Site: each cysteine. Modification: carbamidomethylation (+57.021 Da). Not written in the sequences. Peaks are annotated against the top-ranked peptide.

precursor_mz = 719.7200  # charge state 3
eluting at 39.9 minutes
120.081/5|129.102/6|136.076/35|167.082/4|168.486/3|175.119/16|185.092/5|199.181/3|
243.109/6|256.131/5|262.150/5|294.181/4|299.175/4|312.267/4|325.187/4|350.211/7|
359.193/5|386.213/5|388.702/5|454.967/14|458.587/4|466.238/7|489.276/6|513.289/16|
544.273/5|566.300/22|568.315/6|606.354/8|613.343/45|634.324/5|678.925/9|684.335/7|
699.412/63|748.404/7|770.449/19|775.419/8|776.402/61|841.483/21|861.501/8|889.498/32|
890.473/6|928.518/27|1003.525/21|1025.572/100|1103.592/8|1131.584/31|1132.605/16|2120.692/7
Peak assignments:
175.119: y1 +R
262.150: y2 +S
489.276: y4 +QV
699.412: y6 +PL
350.211: y6++
770.449: y7 +A
841.483: y8 +A
928.518: y9 +S
1025.572: y10 +P
513.289: y10++
386.213: b4
613.343: b6 +LN
776.402: b7 +Y
388.702: b7++
1003.525: b9 +LN
1131.584: b10 +Q
566.300: b10++
568.315: y11-H2O++
748.404: a7
1103.592: a10
167.082: int. PS-H2O
185.092: int. PS
243.109: int. NQ
136.076: imm(Y)
Candidate: RAASLNYLNQPSAAPLQVSR via the M+1 peak
Conf.: 0.90
Alternative assignments: none in contention
Modifications: none
Molecular formula: C93H154N30O29
Explained intensity: 75%
Bonds covered: 12 of 19
Organism: Homo sapiens
Measured neutral mass: 2156.138 Da (M+1 peak)

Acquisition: Source organism: Homo sapiens. Digestion: trypsin. The method of fragmentation was HCD.